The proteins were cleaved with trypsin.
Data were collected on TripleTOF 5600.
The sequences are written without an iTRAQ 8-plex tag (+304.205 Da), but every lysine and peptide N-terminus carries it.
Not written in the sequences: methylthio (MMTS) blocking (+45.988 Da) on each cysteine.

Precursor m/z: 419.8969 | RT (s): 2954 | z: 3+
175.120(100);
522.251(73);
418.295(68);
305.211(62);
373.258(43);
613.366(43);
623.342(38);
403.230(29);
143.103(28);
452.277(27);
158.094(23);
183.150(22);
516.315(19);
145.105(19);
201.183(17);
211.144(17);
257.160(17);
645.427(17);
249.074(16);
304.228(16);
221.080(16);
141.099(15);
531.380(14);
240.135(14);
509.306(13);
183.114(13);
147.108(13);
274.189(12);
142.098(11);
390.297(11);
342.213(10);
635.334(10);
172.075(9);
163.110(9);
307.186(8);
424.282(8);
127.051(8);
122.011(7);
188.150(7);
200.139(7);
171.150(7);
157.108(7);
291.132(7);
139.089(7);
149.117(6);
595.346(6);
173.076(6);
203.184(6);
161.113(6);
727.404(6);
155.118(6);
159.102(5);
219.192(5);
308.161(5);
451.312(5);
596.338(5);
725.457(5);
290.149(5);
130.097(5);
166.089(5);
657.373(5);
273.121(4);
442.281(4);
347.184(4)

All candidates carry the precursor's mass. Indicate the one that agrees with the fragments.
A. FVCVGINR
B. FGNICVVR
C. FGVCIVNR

B, i.e. FGNICVVR. b and y ions matched in the spectrum: 2 for A, 8 for B and 3 for C.

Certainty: very high
Annotation: 175.120 (y1), 522.251 (y4), 305.211 (intact tag), 373.258 (y3), 623.342 (b3), 452.277 (b1), 158.094 (y1-NH3), 257.160 (y2-NH3), 509.306 (b2), 274.189 (y2), 635.334 (y5), 424.282 (a1), 157.108 (y1-H2O), 595.346 (a3)